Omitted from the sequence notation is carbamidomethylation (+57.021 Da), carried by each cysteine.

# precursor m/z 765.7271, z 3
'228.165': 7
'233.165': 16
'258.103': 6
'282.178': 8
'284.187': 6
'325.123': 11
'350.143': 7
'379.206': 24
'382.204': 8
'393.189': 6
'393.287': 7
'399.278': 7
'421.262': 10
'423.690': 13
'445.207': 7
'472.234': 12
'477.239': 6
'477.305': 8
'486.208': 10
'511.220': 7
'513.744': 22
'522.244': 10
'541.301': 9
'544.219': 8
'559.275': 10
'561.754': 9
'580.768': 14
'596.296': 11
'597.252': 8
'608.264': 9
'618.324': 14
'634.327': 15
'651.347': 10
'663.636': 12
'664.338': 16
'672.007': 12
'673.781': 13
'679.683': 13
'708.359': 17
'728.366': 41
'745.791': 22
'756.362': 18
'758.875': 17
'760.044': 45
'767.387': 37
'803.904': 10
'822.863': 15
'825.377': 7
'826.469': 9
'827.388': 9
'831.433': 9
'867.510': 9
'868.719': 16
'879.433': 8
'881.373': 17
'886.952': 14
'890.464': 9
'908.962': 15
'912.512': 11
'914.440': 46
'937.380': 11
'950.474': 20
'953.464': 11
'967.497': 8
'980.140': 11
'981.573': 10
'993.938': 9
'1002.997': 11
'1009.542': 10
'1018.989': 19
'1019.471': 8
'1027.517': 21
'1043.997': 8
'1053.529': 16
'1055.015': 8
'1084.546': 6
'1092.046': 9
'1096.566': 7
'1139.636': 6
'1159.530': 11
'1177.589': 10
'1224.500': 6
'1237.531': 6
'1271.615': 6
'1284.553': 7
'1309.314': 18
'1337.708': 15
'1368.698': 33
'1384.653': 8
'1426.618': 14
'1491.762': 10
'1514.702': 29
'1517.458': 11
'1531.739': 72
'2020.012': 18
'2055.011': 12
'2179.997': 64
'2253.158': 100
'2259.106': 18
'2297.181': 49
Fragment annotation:
  728.366 y7
  914.440 y8 +W
  522.244 y9++ +E
  1384.653 y12 +INN
  1027.517 y17++
  379.206 b3 +IQH
  651.347 b5 +TK(carb)
  953.464 b15++
  1002.997 b16++ +V
  1514.702 y13-NH3
  950.474 y16-NH3++
  1018.989 y17-NH3++
  634.327 b5-NH3
  618.324 b10-NH3++
  760.044 parent-NH3+++
Suggested sequence: IQHTK(carb)IFINNEWHNSVSGK
Posterior probability: 0.70
Other contenders: other 0.30

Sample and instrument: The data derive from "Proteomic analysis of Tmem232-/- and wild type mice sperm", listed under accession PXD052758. Material from Mus musculus was analysed. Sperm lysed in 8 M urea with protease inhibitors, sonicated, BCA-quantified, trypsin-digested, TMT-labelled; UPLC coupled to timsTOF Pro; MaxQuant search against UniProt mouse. Recorded for this sample: material: sperm from caudal epididymis; time: 8 weeks old; multiplexed genotypes: Tmem232 knockout and wild type. Protease for the digest: trypsin. Instrument | timsTOF Pro. Note that fragments of known charge are reported as if singly charged.